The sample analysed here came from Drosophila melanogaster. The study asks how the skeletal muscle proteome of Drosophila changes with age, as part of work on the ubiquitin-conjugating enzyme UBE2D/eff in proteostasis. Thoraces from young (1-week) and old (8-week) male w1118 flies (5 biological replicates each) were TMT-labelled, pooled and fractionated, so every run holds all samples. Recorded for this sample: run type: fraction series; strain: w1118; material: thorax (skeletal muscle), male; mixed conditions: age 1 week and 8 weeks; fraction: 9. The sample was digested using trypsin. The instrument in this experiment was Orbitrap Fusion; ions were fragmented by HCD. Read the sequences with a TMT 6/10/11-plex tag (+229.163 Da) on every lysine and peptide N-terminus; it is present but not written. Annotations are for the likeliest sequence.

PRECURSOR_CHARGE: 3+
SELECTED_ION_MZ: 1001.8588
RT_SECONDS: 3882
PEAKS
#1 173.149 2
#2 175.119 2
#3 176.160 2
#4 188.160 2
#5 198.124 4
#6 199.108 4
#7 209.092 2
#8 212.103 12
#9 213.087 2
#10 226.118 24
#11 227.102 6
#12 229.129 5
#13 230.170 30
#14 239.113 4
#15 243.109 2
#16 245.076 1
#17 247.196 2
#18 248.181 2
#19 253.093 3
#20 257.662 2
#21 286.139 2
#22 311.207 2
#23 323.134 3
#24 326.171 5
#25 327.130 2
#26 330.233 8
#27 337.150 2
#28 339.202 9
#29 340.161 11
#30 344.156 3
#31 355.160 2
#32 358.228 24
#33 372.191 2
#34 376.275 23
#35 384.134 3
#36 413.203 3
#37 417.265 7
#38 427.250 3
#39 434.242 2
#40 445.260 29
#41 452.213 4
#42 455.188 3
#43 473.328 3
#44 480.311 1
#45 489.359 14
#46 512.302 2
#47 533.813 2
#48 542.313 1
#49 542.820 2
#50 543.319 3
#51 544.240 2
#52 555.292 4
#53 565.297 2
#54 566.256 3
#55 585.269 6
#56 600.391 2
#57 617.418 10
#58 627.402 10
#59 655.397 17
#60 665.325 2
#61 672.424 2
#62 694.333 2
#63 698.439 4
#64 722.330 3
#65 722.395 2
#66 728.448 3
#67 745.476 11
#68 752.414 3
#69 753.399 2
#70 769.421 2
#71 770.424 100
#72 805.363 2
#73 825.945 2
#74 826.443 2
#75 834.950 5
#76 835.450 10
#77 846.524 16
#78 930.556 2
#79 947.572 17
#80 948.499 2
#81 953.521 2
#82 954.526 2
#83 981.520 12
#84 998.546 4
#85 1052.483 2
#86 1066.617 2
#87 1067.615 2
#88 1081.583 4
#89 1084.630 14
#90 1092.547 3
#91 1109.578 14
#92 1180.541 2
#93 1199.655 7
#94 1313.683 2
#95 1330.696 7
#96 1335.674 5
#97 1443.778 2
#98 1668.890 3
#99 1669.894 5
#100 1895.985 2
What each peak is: 770.424 b(5); 230.170 whole tag; 445.260 b(2); 226.118 QP internal; 358.228 b(1); 376.275 y(1); 655.397 b(4); 947.572 y(6); 846.524 y(5); 489.359 y(2); 1109.578 b(8); 1084.630 y(7); 981.520 b(7); 212.103 PN internal; 745.476 y(4); 340.161 PNQ internal; 617.418 y(3); 627.402 a(4); 339.202 PQI internal; 330.233 a(1); 1330.696 y(9); 1199.655 y(8); 417.265 a(2); 585.269 PQIMD internal; 227.102 PE internal; 1335.674 b(10); 1669.894 y(12) 13C; 326.171 PID internal; 834.950 y(12)(2+); 1081.583 a(8); 199.108 PE-CO internal; 198.124 QP-CO internal; 239.113 HT internal; 452.213 QPEP internal; 427.250 b(2)-H2O; 728.448 y(4)-NH3; 253.093 DH internal; 1668.890 y(12); 722.330 PQIMDH internal; 455.188 DPNQ internal; 752.414 b(5)-H2O; 543.319 y(7)(2+) 13C; 384.134 MDH internal; 566.256 PNQPE internal; 413.203 SPID internal; 1092.547 b(8)-NH3; 209.092 PE-H2O internal; 337.150 QPE-H2O internal; 1443.778 y(10); 826.443 y(12)-NH3(2+); 327.130 DPN internal; 600.391 y(3)-NH3; 542.820 y(7)(2+); 533.813 y(7)-H2O(2+); 565.297 PEPQI internal; 753.399 b(5)-NH3; 722.395 y(10)(2+); 355.160 QPE internal; 1067.615 y(7)-H2O 13C; 1066.617 y(7)-H2O; 213.087 DP internal; 243.109 NQ internal; 953.521 a(7); 665.325 PIDPNQ internal; 825.945 y(12)-H2O(2+); 542.313 b(3)
Shortlist:
1. QSPIDPNQPEPQIMDHTTQQLK: 99%
Elemental formula: C124[13C]8H213N33[15N]2O42S
Error: +0.3 ppm
Explained intensity: 87%
From protein: Acyl-coenzyme A oxidase 1 (Acox1, Q7KML2)
Residues: 322-343
Protein's organism: Drosophila melanogaster
Order not fixed by the main ion series: P6-N7, P9-E10, P11-Q12